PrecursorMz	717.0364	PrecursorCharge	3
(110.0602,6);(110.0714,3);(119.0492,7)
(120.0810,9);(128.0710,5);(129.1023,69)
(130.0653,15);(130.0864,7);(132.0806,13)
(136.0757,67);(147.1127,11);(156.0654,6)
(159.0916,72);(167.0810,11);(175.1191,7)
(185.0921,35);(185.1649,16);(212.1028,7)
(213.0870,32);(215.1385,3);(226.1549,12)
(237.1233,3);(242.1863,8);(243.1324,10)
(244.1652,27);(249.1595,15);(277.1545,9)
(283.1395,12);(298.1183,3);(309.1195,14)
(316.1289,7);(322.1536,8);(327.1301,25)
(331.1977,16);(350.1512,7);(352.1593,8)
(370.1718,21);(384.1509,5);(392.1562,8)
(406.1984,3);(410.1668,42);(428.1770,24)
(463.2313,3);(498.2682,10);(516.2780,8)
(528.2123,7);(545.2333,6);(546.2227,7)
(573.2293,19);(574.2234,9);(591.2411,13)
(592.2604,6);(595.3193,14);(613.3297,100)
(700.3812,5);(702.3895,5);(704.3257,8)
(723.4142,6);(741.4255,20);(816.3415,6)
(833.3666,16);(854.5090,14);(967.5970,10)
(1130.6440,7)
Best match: not identified
Observed mass: 2148.087 Da

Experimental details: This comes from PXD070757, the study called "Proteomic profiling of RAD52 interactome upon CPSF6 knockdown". Species of origin: Homo sapiens. The sample: strain: HEK293T; material: cells; genotype: control shRNA; treatment: RAD52-FLAG bait; extract: anti-FLAG immunoprecipitation. Protease used: trypsin. Spectra were recorded on Q Exactive using HCD fragmentation.